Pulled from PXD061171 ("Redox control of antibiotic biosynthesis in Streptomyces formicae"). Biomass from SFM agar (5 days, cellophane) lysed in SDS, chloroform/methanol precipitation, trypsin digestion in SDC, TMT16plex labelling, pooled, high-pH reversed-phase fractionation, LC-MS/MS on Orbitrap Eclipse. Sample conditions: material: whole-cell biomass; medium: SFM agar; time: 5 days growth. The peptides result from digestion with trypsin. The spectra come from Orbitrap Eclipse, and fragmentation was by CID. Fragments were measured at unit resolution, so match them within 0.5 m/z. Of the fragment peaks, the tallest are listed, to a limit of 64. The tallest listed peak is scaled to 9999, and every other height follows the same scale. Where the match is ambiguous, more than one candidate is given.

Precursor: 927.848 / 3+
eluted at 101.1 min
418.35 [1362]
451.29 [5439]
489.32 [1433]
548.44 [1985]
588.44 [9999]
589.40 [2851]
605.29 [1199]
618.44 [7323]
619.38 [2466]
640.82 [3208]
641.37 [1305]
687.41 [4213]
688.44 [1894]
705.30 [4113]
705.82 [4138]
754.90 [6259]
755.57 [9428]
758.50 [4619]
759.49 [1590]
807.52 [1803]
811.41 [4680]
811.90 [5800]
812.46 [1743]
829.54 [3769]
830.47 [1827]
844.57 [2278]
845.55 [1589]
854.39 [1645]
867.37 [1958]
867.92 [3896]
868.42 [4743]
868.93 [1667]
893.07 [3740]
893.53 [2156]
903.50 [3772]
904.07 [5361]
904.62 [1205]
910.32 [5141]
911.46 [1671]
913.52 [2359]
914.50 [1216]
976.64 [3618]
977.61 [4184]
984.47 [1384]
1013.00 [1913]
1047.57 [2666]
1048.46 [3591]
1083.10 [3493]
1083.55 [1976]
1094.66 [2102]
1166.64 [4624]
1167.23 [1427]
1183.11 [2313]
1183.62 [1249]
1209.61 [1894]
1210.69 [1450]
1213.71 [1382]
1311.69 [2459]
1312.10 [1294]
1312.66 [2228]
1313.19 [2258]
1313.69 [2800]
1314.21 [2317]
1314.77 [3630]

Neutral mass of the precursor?
2780.522 Da, from (m/z − 1.00728) × 3.

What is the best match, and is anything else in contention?
[TMTpro]-LAEPESYDAEVLLAFAAVHK[TMTpro]
Est. probability: 99%

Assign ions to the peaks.
| m/z | ion |
|---|---|
| 451.29 | y1 |
| 588.44 | y2 |
| 758.50 | y4 |
| 829.54 | y5 |
| 976.64 | y6 |
| 1047.57 | y7 |
| 1183.11 | y19²⁺ |
| 418.35 | b1 |
| 489.32 | b2 |
| 618.44 | b3 |
| 1094.66 | b7 |
| 1209.61 | b8 |
| 705.82 | b10²⁺ |
| 754.90 | b11²⁺ |
| 811.90 | b12²⁺ |
| 868.42 | b13²⁺ |
| 903.50 | b14²⁺ |
| 1048.46 | b17²⁺ |
| 913.52 | b6-H2O |
| 687.41 | y3 or y10²⁺ |
| 844.57 | b5 or y13²⁺ |
| 589.40 | y2 iso1 |
| 619.38 | b3 iso1 |
| 759.49 | y4 iso1 |
| 830.47 | y5 iso1 |
| 914.50 | b6-H2O iso1 |
| 1210.69 | b8 iso1 |